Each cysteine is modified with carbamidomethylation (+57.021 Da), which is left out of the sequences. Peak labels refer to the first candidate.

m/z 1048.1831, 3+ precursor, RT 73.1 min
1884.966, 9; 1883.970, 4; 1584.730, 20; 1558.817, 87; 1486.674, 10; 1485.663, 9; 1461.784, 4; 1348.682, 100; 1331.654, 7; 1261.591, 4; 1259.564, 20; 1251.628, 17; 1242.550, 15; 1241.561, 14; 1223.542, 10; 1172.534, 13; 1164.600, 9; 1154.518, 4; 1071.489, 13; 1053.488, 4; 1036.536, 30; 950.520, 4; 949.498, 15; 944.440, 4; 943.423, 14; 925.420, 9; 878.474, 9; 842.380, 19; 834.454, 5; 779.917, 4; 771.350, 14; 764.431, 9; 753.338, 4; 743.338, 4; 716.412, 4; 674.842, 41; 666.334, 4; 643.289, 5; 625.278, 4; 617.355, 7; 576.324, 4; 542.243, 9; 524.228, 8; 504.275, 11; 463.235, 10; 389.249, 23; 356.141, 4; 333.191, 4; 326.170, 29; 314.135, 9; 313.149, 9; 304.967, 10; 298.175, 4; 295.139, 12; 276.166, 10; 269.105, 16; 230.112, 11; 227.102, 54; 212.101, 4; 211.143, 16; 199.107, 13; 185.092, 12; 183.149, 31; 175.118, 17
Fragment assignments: 175.118: y1; 183.149: internal PL-CO; 185.092: internal SP; 199.107: internal PE-CO; 211.143: internal PL; 212.101: internal TQ-H2O; 227.102: internal PE; 230.112: internal TQ; 269.105: b2; 276.166: y2; 295.139: internal PSQ-H2O; 298.175: internal LPS; 313.149: internal PSQ; 314.135: internal SPE; 326.170: internal PEV; 356.141: b3; 389.249: y3; 504.275: y4; 524.228: b5-H2O; 542.243: b5; 617.355: y5; 625.278: b6-H2O; 643.289: b6; 666.334: y12-NH3^2+; 674.842: y12^2+; 743.338: b14^2+; 753.338: b7-H2O; 764.431: y6; 771.350: b7; 779.917: y14^2+; 842.380: b8; 878.474: y7; 925.420: b9-H2O; 943.423: b9; 949.498: y8; 1036.536: y9; 1053.488: b10-H2O; 1071.489: b10; 1154.518: b11-H2O; 1164.600: y10; 1172.534: b11; 1241.561: b12-H2O; 1242.550: b12-NH3; 1251.628: y11; 1259.564: b12; 1331.654: y12-NH3; 1348.682: y12; 1461.784: y13; 1485.663: b14; 1486.674: b14 13C; 1558.817: y14; 1584.730: b15; 1883.970: y17; 1884.966: y17 13C
Best hit: MHSSVTQATQTSPEVPLPSQSANFLDITR
Probability: 99%
Mods: none
Elemental formula: C134H216N38O47S
Precursor mass error: -4.0 ppm
Cleavages seen: 25 of 28
Taxon: Mus musculus
Observed mass: 3141.527 Da
Stretches of unproven order: M1-H2, S4-V5, P13-E14

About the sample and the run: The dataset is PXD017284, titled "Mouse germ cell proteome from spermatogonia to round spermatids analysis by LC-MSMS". Species of origin: Mus musculus. Proteolysis: trypsin. Peptides were fragmented with HCD and the spectra were recorded on Q Exactive HF.